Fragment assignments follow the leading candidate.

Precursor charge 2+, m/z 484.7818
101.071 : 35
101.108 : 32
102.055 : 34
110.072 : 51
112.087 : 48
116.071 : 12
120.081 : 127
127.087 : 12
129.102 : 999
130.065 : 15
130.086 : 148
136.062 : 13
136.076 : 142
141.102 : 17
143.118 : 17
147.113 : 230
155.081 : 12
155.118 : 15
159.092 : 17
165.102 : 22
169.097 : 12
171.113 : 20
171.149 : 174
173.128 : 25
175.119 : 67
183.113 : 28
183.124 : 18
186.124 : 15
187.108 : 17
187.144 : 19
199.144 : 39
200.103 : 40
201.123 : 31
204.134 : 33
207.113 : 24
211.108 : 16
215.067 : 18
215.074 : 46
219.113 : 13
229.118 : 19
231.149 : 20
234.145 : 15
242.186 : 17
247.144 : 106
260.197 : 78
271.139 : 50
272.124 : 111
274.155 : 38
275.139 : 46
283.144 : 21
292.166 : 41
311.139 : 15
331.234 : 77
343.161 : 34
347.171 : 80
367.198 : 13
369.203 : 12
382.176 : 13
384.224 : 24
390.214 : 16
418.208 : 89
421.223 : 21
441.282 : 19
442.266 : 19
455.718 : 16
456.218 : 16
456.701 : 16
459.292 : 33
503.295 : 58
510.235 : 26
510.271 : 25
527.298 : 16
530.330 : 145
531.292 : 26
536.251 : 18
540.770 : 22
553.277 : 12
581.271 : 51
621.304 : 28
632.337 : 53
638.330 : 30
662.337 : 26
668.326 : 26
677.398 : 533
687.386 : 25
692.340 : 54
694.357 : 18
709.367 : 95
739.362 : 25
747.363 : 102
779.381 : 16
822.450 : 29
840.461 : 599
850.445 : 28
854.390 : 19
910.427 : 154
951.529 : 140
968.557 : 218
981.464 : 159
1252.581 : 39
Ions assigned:
129.102,y1-H2O
840.461,y7
677.398,y6
147.113,y1
968.557,prec
130.086,y1-NH3
530.330,y5
136.076,immonium Y
120.081,immonium F
709.367,b6
418.208,int FAQA
347.171,int FAQ
260.197,y2
331.234,y3
692.340,b6-NH3
271.139,int AQA
275.139,b2-NH3
292.166,b2
274.155,b2-H2O
101.071,immonium Q
459.292,y4
101.108,a1
638.330,b5
822.450,b7
621.304,b5-NH3
510.235,int YFAQ
510.271,b4
384.224,int AQAL
421.223,b3-H2O
442.266,y4-NH3
441.282,y4-H2O
242.186,y2-H2O
382.176,int YFA
Suggested sequence: KYFAQALK
Confidence in the match: near certain, 99%
Competing matches: nothing close
Theoretical neutral mass: 967.5491 Da; Precursor error: -0.1 ppm; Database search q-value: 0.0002; Protein: ER membrane protein complex subunit 2 (EMC2, Q15006); Protein positions: 213-220

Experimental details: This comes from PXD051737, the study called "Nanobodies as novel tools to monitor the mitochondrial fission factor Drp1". The biological source of the sample is Homo sapiens. Peptides were generated by digestion with trypsin. Acquired on Q Exactive HF. The software merged each recognised isotope cluster into one peak at charge 1.